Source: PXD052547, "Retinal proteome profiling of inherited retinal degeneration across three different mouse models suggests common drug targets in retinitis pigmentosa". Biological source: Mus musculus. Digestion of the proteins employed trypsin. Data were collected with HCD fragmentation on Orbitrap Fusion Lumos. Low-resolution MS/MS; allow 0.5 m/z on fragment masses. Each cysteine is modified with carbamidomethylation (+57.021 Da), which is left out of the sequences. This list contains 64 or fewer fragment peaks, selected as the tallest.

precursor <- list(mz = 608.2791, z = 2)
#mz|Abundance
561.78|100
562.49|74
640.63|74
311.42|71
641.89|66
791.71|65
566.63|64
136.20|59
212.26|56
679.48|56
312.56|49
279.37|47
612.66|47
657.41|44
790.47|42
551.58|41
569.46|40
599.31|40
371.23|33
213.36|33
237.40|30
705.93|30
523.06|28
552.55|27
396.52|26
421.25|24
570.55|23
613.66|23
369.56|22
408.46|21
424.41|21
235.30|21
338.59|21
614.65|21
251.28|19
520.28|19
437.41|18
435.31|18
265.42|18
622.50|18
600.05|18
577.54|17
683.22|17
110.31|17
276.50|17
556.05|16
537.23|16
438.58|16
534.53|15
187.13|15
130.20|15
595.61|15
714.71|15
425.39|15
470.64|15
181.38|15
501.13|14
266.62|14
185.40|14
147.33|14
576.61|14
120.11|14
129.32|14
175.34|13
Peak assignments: 175.34 -> y1 | 251.28 -> a2 | 279.37 -> b2 | 408.46 -> b3 | 437.41 -> y3 | 537.23 -> b4 | 566.63 -> y4 | 599.31 -> p-H2O++ | 679.48 -> y5
Top hit: YDEEIEVYR
Match probability: 0.99
Modified residues: none
Precursor error: -1.6 ppm
Explained intensity: 15%
Bonds covered: 6 of 8
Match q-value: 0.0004
Protein: Transmembrane protein 201 (Tmem201, A2A8U2)
Residues: 146-154
Protein's organism: Mus musculus
Order not fixed by the main ion series: Y1-D2, V7-Y8